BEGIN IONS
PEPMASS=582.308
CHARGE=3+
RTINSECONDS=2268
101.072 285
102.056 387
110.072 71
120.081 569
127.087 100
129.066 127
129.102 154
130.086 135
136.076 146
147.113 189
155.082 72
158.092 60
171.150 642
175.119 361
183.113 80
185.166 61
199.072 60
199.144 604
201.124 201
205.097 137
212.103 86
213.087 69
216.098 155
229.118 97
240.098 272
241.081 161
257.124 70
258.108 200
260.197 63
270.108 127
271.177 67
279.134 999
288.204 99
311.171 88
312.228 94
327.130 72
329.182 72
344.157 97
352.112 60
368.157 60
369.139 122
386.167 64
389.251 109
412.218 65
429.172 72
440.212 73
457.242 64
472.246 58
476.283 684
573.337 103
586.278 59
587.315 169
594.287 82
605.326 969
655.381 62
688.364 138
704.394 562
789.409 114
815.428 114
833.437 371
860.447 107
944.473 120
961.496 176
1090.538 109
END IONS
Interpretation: VVLSQQEQEVESTLR - 0.99
PTMs: none; Calculated monoisotopic mass: 1743.9003 Da; Explained intensity: 63%; Bonds covered: 11 of 14; Measured neutral mass: 1743.902 Da; Stretches of unproven order: S4-Q6
Peaks accounted for:
- imm(Q), 101.072
- imm(E), 102.056
- y1-NH3, 158.092
- a2, 171.150
- y1, 175.119
- int LS-H2O, 183.113
- b2, 199.144
- int LS, 201.124
- int SQ, 216.098
- int EV, 229.118
- int QE-H2O, 240.098
- int QQ, 257.124
- int QE, 258.108
- y2-NH3, 271.177
- y2, 288.204
- int LSQ-H2O, 311.171
- b3, 312.228
- int LSQ, 329.182
- int SQQ, 344.157
- int QQE-H2O, 368.157
- int QQE, 386.167
- y3, 389.251
- int LSQQ, 457.242
- y8-H2O(2+), 472.246
- y4, 476.283
- y5-H2O, 587.315
- y5, 605.326
- b6, 655.381
- y6, 704.394
- y7-H2O, 815.428
- y7, 833.437
- y8-NH3, 944.473
- y8, 961.496
- y9, 1090.538

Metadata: Sample: Homo sapiens. Recorded for this sample: material: ejaculated spermatozoa. Cleavage enzyme: trypsin. The data were collected using HCD fragmentation.